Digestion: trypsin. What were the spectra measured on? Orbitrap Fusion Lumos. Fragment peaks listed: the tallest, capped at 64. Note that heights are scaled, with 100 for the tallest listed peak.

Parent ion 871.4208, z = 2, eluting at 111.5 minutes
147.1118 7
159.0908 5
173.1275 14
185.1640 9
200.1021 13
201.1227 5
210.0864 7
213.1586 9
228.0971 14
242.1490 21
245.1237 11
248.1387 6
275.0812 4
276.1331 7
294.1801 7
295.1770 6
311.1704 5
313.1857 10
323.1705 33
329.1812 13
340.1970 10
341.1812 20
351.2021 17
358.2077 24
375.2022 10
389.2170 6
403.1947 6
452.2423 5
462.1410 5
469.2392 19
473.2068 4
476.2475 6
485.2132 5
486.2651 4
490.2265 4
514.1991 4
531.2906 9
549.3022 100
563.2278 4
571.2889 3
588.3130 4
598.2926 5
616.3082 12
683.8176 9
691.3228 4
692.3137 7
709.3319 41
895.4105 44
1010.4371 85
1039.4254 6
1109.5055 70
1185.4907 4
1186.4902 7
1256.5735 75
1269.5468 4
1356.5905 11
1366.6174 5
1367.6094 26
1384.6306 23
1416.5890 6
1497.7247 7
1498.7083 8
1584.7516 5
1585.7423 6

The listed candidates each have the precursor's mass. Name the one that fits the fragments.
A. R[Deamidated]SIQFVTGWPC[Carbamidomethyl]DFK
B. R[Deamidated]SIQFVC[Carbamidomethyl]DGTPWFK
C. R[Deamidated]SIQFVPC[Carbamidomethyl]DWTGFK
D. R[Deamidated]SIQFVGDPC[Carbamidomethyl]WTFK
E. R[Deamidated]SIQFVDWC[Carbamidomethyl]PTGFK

Choice E, R[Deamidated]SIQFVDWC[Carbamidomethyl]PTGFK.

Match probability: 0.90
Ions assigned:
  147.1118 y1
  159.0908 imm W
  173.1275 internal SI-CO
  201.1227 internal SI
  228.0971 b2-NH3
  242.1490 internal IQ
  245.1237 b2
  248.1387 internal QF-CO
  276.1331 internal QF
  294.1801 y2
  311.1704 internal SIQ-H2O
  329.1812 internal SIQ
  340.1970 b3-H2O
  341.1812 b3-NH3
  351.2021 y3
  358.2077 b3
  375.2022 internal QFV
  389.2170 internal IQF
  403.1947 internal PTGF
  462.1410 internal DWC[Carbamidomethyl]
  469.2392 b4-NH3
  476.2475 internal SIQF
  486.2651 b4
  490.2265 internal QFVD
  531.2906 y5-H2O
  549.3022 y5
  616.3082 b5-NH3
  683.8176 y11-H2O++
  691.3228 y6-H2O
  709.3319 y6
  895.4105 y7
  1010.4371 y8
  1109.5055 y9
  1256.5735 y10
  1366.6174 y11-H2O
  1367.6094 y11-NH3
  1384.6306 y11
  1497.7247 y12
  1584.7516 y13
  1585.7423 y13 isotope